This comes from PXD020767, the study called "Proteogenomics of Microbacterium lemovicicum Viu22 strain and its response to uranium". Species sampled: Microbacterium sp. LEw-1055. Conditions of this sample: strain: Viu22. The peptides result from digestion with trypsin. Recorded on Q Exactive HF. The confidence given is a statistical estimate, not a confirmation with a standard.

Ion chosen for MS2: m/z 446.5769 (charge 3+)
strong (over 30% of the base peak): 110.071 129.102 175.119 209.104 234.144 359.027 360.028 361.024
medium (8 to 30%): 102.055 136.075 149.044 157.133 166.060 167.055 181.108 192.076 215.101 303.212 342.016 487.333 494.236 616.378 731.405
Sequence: AHVDAIDEALKR
Posterior probability: 99%
Modifications: none | Calculated mass: 1336.7099 Da | Error: -0.8 ppm | Explained intensity: 50% | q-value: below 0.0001 | Order not fixed by the main ion series: A1-H2, V3-A5, A9-L10
Peak identities: 102.055 = imm E, 110.071 = imm H, 175.119 = y1, 181.108 = a2, 209.104 = b2, 215.101 = int(VD), 303.212 = y2, 487.333 = y4, 494.236 = b5, 616.378 = y5, 731.405 = y6